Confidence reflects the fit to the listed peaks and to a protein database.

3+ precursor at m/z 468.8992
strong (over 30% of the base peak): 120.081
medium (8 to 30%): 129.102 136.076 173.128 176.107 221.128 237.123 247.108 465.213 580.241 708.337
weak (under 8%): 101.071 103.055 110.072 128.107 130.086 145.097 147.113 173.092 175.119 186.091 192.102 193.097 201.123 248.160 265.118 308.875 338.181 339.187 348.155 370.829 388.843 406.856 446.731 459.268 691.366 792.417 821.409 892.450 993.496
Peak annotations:
| m/z | ion |
|---|---|
| 120.081 | imm. F |
| 129.102 | y1-18 |
| 130.086 | y1-17 |
| 136.076 | imm. Y |
| 145.097 | internal TA-28 |
| 147.113 | y1 |
| 173.092 | internal TA |
| 221.128 | a2 |
| 237.123 | internal TY-28 |
| 247.108 | internal TY-18 |
| 248.160 | y2 |
| 265.118 | internal TY |
| 446.731 | y8^2 |
| 465.213 | y4 |
| 580.241 | y5 |
| 708.337 | y6 |
| 821.409 | y7 |
| 892.450 | y8 |
| 993.496 | y9 |
Putative peptide: FTYTALKDGC[+57.0215]TK, almost certain
Formula: C62H97N15O20S | Explained intensity: 69% | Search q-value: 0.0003 | Observed mass: 1403.676 Da | Order taken from the database: F1-Y3, G9-C10

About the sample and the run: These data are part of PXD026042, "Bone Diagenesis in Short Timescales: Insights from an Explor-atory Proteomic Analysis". Material from Rattus rattus was analysed. Sample details: material: limb bone; extract: acid-insoluble guanidine hydrochloride extract. The proteins were cleaved with trypsin. Spectrometer: Q Exactive HF.